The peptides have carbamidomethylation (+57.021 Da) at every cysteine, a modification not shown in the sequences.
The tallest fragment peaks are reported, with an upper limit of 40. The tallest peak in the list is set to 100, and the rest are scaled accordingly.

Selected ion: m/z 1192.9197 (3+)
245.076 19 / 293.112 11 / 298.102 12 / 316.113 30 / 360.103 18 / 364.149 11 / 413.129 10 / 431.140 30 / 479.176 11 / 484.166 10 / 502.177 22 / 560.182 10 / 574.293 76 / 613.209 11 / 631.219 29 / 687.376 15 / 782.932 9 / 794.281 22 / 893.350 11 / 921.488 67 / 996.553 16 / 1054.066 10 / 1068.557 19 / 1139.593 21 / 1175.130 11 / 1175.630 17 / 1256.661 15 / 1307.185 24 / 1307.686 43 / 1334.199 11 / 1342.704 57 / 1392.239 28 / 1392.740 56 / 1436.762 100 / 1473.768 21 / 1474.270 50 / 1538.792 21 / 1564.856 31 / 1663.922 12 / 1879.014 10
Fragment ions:
y5	574.29
y6	687.38
y8	921.49
y9	1068.56
y10	1139.59
y13	1436.76
y14	1564.86
y14++	782.93
y15	1663.92
y17	1879.01
y18++	996.55
y19++	1054.07
y21++	1175.13
y22++	1256.66
y23++	1307.19
y24++	1342.70
y25++	1392.24
y26++	1473.77
b3	316.11
b4	431.14
b5	502.18
b6	631.22
b7	794.28
b8	893.35
y24-NH3++	1334.20
b3-H2O	298.10
b4-H2O	413.13
b5-H2O	484.17
b6-H2O	613.21
int DE	245.08
int EY	293.11
int DED	360.10
int AEY	364.15
int DAEY	479.18
y21++ isotope	1175.63
y23++ isotope	1307.69
y25++ isotope	1392.74
y26++ isotope	1474.27
Proposed peptide: ADEDAEYVATYEIDLSQVKPTVAFPHLPSNTR
Reliability: 0.99
Formula: C159H242N40O54 | Matched intensity: 97% | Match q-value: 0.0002 | Neutral mass: 3575.737 Da | Residues whose order the peaks leave open: A1-E3, E12-I13, S16-Q17, P20-V22, P25-H26, P28-R32

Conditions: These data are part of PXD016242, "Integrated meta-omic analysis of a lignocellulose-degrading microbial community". Sample conditions: organism: SEM1b microbial consortium (Ruminiclostridium thermocellum, Coprothermobacter proteolyticus, Methanothermobacter thermautotrophicus and others); material: cells from culture; medium: spruce cellulose medium; time: 18 h. The protease used was trypsin. Fragment spectra were generated by HCD and measured on Q Exactive.